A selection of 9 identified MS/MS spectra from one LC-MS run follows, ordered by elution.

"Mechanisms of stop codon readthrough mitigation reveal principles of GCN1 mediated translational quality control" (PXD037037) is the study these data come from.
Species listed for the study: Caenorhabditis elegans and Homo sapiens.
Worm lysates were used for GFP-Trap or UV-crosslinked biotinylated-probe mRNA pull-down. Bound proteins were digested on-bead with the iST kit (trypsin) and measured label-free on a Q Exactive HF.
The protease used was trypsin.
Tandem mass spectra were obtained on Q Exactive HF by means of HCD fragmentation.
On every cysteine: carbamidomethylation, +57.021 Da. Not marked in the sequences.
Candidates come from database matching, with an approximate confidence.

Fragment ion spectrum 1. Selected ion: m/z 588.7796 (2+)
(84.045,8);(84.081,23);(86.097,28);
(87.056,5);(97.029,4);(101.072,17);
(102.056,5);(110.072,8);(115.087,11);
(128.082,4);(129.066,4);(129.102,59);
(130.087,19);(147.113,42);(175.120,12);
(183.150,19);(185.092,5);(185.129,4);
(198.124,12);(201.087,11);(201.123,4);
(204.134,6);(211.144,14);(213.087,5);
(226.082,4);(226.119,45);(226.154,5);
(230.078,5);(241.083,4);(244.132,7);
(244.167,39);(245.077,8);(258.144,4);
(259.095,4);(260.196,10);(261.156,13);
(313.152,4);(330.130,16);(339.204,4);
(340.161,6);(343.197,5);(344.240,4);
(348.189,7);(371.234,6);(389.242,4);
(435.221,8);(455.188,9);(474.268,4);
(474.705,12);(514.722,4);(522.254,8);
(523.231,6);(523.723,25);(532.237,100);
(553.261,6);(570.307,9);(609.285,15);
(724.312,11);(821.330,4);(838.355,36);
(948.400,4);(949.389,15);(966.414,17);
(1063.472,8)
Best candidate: LPQNDSSSSNK (very strong, 99%)
Modifications: none | Share of listed intensity explained: 74% | Cleavages seen: 10 of 10 | Taxon: Caenorhabditis elegans
Fragment matches: immonium Q-NH3 at 84.045; immonium K-NH3 at 84.081; immonium L/I at 86.097; immonium N at 87.056; immonium Q at 101.072; y1-H2O+ at 129.102; y1-NH3+ at 130.087; y1+ at 147.113; a2+ at 183.150; internal PQ-CO at 198.124; b2+ at 211.144; internal PQ at 226.119; internal ND at 230.078; y2-NH3+ at 244.132; y2+ at 261.156; b3+ at 339.204; internal PQN at 340.161; y3+ at 348.189; y4+ at 435.221; internal PQND at 455.188; y9-H2O++ at 474.705; y5+ at 522.254; y10-H2O++ at 523.231; y10-NH3++ at 523.723; y10++ at 532.237; y6+ at 609.285; y7+ at 724.312; y8-NH3+ at 821.330; y8+ at 838.355; y9-H2O+ at 948.400; y9-NH3+ at 949.389; y9+ at 966.414; y10+ at 1063.472

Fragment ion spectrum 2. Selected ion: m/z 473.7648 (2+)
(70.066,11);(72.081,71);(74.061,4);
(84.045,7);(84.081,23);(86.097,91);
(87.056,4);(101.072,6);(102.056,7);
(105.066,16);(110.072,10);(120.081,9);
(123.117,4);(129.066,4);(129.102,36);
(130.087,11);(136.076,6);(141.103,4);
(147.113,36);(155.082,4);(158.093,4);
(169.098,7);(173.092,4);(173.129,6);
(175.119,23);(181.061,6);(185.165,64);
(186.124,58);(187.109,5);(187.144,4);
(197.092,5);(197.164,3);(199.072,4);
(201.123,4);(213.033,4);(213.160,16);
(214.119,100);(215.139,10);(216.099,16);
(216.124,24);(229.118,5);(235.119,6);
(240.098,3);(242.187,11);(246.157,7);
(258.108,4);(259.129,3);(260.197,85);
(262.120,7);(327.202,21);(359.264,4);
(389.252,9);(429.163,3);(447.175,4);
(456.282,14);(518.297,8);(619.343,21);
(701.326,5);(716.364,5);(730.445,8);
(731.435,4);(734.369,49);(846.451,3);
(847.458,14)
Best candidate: VLDTETIR (very strong, 99%)
Modifications: none | Share of listed intensity explained: 38% | Cleavages seen: 6 of 7 | Taxon: Caenorhabditis elegans
Fragment matches: immonium V at 72.081; immonium T at 74.061; immonium E-H2O at 84.045; immonium L/I at 86.097; immonium E at 102.056; y1-NH3+ at 158.093; y1+ at 175.119; a2+ at 185.165; b2+ at 213.160; y3+ at 389.252; internal DTET at 447.175; y4+ at 518.297; y5+ at 619.343; y6-H2O+ at 716.364; y6+ at 734.369; y7+ at 847.458

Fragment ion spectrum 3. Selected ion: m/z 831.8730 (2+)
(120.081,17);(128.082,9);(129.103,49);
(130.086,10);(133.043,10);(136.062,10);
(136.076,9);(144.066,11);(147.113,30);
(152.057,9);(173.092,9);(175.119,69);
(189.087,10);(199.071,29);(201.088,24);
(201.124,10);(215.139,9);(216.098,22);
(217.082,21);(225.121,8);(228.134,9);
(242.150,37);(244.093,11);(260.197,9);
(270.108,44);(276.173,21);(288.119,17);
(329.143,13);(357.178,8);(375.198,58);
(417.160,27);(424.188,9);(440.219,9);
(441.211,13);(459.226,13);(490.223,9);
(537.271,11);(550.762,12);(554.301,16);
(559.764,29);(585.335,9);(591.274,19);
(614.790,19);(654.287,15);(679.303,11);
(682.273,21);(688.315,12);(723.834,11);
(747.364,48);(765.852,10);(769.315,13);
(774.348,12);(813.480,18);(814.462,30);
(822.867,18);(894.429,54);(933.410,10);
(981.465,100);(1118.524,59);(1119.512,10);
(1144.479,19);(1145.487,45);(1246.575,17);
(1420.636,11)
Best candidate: DTAEQHSFGVTDAER (very strong, 99%)
Modifications: none | Share of listed intensity explained: 62% | Cleavages seen: 12 of 14 | Taxon: Caenorhabditis elegans
Fragment matches: immonium F at 120.081; internal TA at 173.092; y1+ at 175.119; a2+ at 189.087; b2-H2O+ at 199.071; internal AE at 201.088; internal VT at 201.124; b2+ at 217.082; b3-H2O+ at 270.108; b3+ at 288.119; internal AEQ at 329.143; y3+ at 375.198; b4+ at 417.160; y4+ at 490.223; y10-H2O++ at 550.762; y10++ at 559.764; y5+ at 591.274; y11-H2O++ at 614.790; a6+ at 654.287; y12-H2O++ at 679.303; b6+ at 682.273; y12++ at 688.315; y13++ at 723.834; y7+ at 747.364; y14-NH3++ at 765.852; b7+ at 769.315; y14++ at 774.348; precursor-H2O++ at 822.867; y8+ at 894.429; y9+ at 981.465; y10+ at 1118.524; y11+ at 1246.575

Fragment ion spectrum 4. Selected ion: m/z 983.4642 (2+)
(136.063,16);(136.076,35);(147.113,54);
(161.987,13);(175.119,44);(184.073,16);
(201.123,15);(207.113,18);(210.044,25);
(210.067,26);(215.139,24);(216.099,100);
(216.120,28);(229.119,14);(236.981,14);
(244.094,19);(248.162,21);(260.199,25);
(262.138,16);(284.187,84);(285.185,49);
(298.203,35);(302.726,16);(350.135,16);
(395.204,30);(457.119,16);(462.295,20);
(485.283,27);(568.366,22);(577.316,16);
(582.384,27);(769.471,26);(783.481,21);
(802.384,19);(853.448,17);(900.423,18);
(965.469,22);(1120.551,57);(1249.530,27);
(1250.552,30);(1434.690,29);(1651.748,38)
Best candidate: TNVGCSNISQNDVDTLTK (strong, 90%)
Modifications: only the fixed ones | Share of listed intensity explained: 28% | Cleavages seen: 8 of 17 | Taxon: Caenorhabditis elegans
Fragment matches: y1+ at 147.113; b2+ at 216.099; y2+ at 248.162; y4+ at 462.295; y5+ at 577.316; y10+ at 1120.551; y13+ at 1434.690; y15+ at 1651.748

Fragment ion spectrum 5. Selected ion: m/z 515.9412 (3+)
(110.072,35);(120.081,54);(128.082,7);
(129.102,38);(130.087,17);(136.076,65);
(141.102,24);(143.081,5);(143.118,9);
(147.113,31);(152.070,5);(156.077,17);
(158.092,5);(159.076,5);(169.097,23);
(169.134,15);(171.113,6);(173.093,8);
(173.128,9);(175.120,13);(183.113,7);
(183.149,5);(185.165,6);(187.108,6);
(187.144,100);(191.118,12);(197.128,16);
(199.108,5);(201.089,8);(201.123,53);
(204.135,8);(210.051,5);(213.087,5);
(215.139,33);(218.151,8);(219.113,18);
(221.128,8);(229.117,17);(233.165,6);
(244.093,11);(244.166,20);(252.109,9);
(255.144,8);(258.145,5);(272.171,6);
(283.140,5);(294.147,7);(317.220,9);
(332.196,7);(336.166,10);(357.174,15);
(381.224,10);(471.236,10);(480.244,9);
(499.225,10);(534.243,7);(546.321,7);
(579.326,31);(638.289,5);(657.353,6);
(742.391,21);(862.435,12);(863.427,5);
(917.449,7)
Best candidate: TLFAANSVYPTHPK (strong, 90%)
Modifications: none | Share of listed intensity explained: 58% | Cleavages seen: 6 of 13 | Taxon: Caenorhabditis elegans
Fragment matches: immonium H at 110.072; immonium F at 120.081; y1-H2O+ at 129.102; y1-NH3+ at 130.087; immonium Y at 136.076; internal AA at 143.081; y1+ at 147.113; internal SV-H2O at 169.097; internal PT-CO at 171.113; internal SV at 187.108; a2+ at 187.144; y3++ at 191.118; b2-H2O+ at 197.128; internal PT at 199.108; b2+ at 215.139; internal FA at 219.113; y2+ at 244.166; internal LFA at 332.196; internal PTH at 336.166; y3+ at 381.224; y5+ at 579.326; y6+ at 742.391

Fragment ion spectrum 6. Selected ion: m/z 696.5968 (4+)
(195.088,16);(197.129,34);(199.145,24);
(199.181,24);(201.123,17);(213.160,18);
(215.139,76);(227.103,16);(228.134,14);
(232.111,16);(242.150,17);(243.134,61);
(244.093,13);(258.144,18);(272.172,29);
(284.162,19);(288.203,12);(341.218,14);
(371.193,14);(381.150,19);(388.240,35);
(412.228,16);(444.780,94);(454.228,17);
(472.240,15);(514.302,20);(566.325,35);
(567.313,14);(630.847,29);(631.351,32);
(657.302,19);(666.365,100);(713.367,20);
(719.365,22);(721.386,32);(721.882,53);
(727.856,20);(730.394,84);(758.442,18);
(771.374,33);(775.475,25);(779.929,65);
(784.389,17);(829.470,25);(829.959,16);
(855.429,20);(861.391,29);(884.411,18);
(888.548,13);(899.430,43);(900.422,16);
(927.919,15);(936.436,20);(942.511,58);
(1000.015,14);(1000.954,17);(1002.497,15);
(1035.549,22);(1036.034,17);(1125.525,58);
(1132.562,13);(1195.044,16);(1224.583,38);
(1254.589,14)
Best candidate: VVPVSTSLESNESSIDHFSENLHQK (strong, 90%)
Modifications: none | Share of listed intensity explained: 14% | Cleavages seen: 10 of 24 | Taxon: Caenorhabditis elegans
Fragment matches: b2+ at 199.145; y2-NH3+ at 258.144; y3+ at 412.228; y12++ at 727.856; y13++ at 771.374; y7+ at 855.429; y15-NH3++ at 884.411; y16-NH3++ at 927.919; y16++ at 936.436; y17++ at 1000.954; y8+ at 1002.497; y21++ at 1195.044; y10+ at 1254.589

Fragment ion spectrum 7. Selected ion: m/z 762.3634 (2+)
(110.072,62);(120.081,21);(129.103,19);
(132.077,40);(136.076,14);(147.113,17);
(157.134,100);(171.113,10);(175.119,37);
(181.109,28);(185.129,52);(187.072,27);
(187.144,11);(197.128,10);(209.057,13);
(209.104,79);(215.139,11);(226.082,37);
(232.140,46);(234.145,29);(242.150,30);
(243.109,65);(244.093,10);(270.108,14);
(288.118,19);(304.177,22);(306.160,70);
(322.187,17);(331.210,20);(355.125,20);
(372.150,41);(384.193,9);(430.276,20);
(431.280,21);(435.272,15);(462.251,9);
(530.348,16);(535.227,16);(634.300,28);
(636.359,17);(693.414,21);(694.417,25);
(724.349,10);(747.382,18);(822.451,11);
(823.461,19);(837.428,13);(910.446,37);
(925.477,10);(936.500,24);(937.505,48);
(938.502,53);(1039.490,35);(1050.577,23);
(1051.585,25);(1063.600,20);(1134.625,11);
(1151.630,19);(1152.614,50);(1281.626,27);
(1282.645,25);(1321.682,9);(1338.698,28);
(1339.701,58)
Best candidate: NQELEYIVNDMR (very strong, 99%)
Modifications: none | Share of listed intensity explained: 25% | Cleavages seen: 9 of 11 | Taxon: Caenorhabditis elegans
Fragment matches: immonium Y at 136.076; y1+ at 175.119; b2-NH3+ at 226.082; b2+ at 243.109; y2+ at 306.160; b3-NH3+ at 355.125; b3+ at 372.150; y4+ at 535.227; y5+ at 634.300; y6+ at 747.382; y7+ at 910.446; y8+ at 1039.490; y10+ at 1281.626

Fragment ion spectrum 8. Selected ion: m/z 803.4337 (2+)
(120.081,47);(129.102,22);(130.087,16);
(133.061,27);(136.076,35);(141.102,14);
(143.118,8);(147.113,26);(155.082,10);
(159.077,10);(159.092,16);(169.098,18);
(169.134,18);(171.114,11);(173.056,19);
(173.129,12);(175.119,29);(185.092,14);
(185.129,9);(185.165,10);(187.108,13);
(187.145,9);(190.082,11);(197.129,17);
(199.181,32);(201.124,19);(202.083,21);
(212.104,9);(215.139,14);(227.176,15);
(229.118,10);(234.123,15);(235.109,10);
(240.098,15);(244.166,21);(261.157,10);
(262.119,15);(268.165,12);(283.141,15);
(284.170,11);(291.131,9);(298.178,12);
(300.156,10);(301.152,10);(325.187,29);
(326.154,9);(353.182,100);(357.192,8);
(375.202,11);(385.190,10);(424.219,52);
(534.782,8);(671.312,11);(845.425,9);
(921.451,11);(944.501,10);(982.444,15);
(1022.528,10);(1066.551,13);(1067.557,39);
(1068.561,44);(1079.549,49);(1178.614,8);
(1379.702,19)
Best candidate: LISNVGSENSLFAVR (strong, 90%)
Modifications: none | Share of listed intensity explained: 18% | Cleavages seen: 5 of 14 | Taxon: Caenorhabditis elegans
Fragment matches: immonium F at 120.081; y1+ at 175.119; a2+ at 199.181; b2+ at 227.176; y9+ at 1022.528; y10+ at 1079.549; y11+ at 1178.614; y13+ at 1379.702

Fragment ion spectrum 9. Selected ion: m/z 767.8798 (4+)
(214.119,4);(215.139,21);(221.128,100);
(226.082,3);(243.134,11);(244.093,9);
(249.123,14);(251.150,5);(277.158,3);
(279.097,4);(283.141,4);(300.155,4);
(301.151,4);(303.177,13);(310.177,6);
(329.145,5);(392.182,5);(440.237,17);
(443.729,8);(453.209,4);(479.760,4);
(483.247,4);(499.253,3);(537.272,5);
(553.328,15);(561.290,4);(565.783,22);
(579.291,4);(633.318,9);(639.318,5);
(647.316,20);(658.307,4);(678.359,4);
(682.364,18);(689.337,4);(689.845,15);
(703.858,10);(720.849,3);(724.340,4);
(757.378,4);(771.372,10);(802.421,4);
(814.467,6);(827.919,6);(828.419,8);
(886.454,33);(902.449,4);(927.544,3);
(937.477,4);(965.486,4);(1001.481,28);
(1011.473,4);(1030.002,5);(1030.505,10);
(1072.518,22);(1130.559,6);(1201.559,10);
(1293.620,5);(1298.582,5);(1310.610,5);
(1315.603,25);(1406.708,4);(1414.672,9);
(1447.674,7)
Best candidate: TFGDGVIHVSHIDYLVNEADGFELHQR (very strong, 99%)
Modifications: none | Share of listed intensity explained: 66% | Cleavages seen: 12 of 26 | Taxon: Caenorhabditis elegans
Fragment matches: internal VN at 214.119; internal EL-CO at 215.139; a2+ at 221.128; internal NE-H2O at 226.082; internal EL at 243.134; internal NE at 244.093; b2+ at 249.123; internal IH at 251.150; internal DY at 279.097; y2+ at 303.177; internal GDGV at 329.145; internal IDY at 392.182; y3+ at 440.237; y7++ at 443.729; internal SHID at 453.209; y11++ at 658.307; y5+ at 682.364; b13++ at 689.845; b14++ at 771.372; b15++ at 827.919; b15++ isotope at 828.419; y7+ at 886.454; y8+ at 1001.481; y9+ at 1072.518; y10+ at 1201.559; y11-NH3+ at 1298.582; y11+ at 1315.603; y12+ at 1414.672